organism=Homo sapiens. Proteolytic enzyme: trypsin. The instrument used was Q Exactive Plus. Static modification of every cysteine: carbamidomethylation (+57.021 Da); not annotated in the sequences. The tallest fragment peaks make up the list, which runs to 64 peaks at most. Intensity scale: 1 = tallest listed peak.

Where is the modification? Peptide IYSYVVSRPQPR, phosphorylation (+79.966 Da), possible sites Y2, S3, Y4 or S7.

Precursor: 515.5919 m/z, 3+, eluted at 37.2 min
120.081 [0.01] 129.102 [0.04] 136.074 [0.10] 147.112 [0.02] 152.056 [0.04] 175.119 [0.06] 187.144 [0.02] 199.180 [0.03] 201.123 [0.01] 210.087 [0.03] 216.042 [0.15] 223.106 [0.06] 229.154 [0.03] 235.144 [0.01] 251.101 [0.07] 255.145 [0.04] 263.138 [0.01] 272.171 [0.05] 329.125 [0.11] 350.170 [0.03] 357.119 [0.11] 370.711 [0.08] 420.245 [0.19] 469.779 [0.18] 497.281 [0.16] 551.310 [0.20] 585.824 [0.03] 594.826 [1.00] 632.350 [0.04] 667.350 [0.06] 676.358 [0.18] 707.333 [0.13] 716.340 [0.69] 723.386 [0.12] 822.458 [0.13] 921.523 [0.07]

The ions b2 at 357.119 and y10^2 at 594.826 fit Y2 and not S3. ion(s): b2 at 357.119, y9^2 at 551.310 and y10^2 at 594.826 | fits: Y2 | does not fit: Y4. y7^2 at 420.245, y9^2 at 551.310 and y10^2 at 594.826: consistent with Y2, not with S7. Position of the modification: Y2. Written out: IY(ph)SYVVSRPQPR.

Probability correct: 0.99
Assigned peaks: 175.119 y1; 272.171 y2; 497.281 y4; 370.711 y6^2; 420.245 y7^2; 469.779 y8^2; 551.310 y9^2; 594.826 y10^2; 716.340 y11^2; 357.119 b2; 255.145 y2-NH3; 723.386 y6-NH3; 822.458 y7-NH3; 921.523 y8-NH3; 585.824 y10-H2O^2; 707.333 y11-H2O^2; 329.125 a2; 223.106 int(SY-CO); 235.144 int(YV-CO); 251.101 int(SY); 263.138 int(YV); 350.170 int(SYV); 136.074 immonium Y; 216.042 immonium Y(ph)